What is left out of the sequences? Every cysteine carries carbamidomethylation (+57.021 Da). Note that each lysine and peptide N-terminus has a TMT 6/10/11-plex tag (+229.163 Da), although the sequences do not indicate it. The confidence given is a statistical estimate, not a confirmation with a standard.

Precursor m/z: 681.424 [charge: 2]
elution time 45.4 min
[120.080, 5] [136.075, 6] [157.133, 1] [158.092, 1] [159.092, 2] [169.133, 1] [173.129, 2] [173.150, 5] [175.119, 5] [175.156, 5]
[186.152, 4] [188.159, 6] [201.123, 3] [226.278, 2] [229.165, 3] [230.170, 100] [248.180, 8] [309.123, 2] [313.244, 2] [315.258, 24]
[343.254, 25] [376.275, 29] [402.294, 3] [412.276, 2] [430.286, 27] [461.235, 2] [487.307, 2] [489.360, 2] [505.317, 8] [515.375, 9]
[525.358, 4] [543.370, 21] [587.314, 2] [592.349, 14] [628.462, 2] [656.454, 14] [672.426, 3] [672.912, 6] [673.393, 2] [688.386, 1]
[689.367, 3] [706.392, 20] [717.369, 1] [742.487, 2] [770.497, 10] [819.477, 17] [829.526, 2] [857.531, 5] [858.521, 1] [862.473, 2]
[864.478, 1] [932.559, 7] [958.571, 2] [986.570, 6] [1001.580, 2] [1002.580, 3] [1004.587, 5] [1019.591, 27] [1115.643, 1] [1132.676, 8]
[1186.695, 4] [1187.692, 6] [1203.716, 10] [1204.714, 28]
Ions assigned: 173.129 is int. SL-CO; 201.123 is int. SL; 230.170 is whole tag; 315.258 is a1; 343.254 is b1; 376.275 is y1; 402.294 is a2; 412.276 is b2-H2O; 430.286 is b2; 487.307 is y2-H2O; 505.317 is y2; 515.375 is a3; 525.358 is b3-H2O; 543.370 is b3; 592.349 is y3; 628.462 is a4; 656.454 is b4; 672.912 is prec-NH3++; 688.386 is y4-H2O; 689.367 is y4-NH3; 706.392 is y4; 770.497 is b5; 819.477 is y5; 857.531 is b6; 932.559 is y6; 958.571 is a7; 986.570 is b7; 1001.580 is y7-H2O; 1019.591 is y7
Best match: ISLLNSEK
Reliability: high
PTMs: only the fixed ones; Molecular formula: C55[13C]8H110N12[15N]2O18; Matched intensity: 74%; Bond coverage: 7 of 7; Source protein: RAB11-binding protein RELCH (RELCH, Q9P260); Position in protein: 366-373; Protein's organism: Homo sapiens; Observed mass: 1360.833 Da

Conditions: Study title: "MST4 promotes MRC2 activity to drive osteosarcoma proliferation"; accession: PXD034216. The biological source of the sample is Homo sapiens. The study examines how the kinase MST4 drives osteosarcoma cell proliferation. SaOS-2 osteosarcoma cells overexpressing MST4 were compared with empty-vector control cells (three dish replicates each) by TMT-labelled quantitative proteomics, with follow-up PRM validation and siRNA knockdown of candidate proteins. Experimental condition: strain: SaOS-2; material: osteosarcoma cells; tmt mix: MST4 overexpression and empty vector control, three replicates each. The proteins were cleaved with trypsin. Instrument: Orbitrap Fusion; fragmentation: HCD.